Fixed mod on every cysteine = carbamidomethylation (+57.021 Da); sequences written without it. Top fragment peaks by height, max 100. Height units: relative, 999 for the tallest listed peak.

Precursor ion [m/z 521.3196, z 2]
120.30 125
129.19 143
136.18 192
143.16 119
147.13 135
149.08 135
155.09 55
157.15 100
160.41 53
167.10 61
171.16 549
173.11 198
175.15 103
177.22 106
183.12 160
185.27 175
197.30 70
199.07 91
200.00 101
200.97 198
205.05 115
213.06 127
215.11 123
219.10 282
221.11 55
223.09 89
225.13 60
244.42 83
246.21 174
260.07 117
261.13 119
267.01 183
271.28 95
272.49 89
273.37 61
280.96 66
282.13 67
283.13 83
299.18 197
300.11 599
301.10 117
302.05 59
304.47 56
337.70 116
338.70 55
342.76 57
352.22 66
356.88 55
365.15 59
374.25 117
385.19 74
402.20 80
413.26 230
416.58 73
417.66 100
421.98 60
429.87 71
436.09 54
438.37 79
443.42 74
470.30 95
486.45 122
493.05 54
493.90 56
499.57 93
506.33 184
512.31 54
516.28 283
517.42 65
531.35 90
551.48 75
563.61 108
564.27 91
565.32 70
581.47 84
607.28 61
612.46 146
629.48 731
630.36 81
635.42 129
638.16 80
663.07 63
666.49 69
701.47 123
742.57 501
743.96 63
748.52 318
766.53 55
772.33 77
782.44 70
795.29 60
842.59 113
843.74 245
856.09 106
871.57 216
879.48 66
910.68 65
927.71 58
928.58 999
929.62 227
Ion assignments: 147.13 is y1, 246.21 is y2, 402.20 is y4, 516.28 is y5, 629.48 is y6, 742.57 is y7, 871.57 is y8, 928.58 is y9, 171.16 is b2, 300.11 is b3, 413.26 is b4, 282.13 is b3-H2O, 143.16 is a2, 512.31 is prec-H2O^2+, 517.42 is y5 M+1, 630.36 is y6 M+1, 929.62 is y9 M+1
Possible peptides: {"IGEILNGVVK": "99%"}
Calculated mass: 1040.6230 Da
Bonds covered: 8 of 9
Protein's organism: Methylorubrum extorquens
Precursor neutral mass: 1040.625 Da

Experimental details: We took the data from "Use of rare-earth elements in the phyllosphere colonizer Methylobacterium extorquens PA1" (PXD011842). The sample was sourced from Methylorubrum extorquens PA1. Recorded for this sample: strain: PA1; material: bacterial cells. Protease: trypsin. Acquired on Orbitrap Fusion with HCD. The fragment scans are low resolution (about ±0.5 m/z).